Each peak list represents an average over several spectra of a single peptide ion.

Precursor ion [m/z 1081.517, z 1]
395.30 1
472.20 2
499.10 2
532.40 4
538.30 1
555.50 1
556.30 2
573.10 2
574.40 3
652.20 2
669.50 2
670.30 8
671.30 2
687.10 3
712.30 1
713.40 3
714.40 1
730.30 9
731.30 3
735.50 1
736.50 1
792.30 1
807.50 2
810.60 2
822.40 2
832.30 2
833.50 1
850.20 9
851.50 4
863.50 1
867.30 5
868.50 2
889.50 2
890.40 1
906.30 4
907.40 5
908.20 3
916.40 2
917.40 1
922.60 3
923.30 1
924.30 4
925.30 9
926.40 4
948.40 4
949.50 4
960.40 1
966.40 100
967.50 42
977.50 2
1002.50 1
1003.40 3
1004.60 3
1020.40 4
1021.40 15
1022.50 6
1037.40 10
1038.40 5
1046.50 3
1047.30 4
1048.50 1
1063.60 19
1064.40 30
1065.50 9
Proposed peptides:
1. DVHPTHYGR (confident)
Mods: none; Elemental formula: C47H68N16O14; Monoisotopic mass: 1080.5101 Da; Bonds covered: 3 of 8; Protein: DNA-directed RNA polymerase subunit beta (rpoB, P0A8V2); Position in protein: 549-557; Organism: Escherichia coli; Residues the ladder does not order: V2-H3, P4-Y7, G8-R9
Fragment assignments: y6 at 730.30, y6 M+1 at 731.30, b7 at 850.20, y8 at 966.40, y8 M+1 at 967.50, precursor-H2O at 1063.60, precursor-NH3 at 1064.40

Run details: Taxonomy: Escherichia coli. Fragmentation used: CID. Fragment m/z values are accurate only to about 0.5.